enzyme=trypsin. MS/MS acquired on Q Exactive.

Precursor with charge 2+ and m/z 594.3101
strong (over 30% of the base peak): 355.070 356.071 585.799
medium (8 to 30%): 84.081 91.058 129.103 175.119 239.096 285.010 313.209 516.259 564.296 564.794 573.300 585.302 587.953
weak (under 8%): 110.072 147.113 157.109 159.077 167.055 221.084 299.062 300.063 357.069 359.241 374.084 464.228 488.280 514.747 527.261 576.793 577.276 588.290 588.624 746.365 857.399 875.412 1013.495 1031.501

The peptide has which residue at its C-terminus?
It is arginine (R).

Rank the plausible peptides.
RREEEELAR (confidence 99%)

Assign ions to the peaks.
{"175.12": "y1 +R", "359.24": "y3 +LA", "488.28": "y4 +E", "746.37": "y6 +EE", "875.41": "y7 +E", "1031.50": "y8 +R", "516.26": "y8 2+", "313.21": "b2 +RR", "1013.50": "b8", "157.11": "y1-H2O", "857.40": "y7-H2O", "585.30": "precursor-H2O 2+", "585.80": "precursor-NH3 2+"}

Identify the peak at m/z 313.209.
At m/z 313.209: b2, corresponding to the first 2 residues (RR), charge 1+.

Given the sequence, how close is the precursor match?
The computed m/z is 594.3100; the error is therefore +0.2 ppm.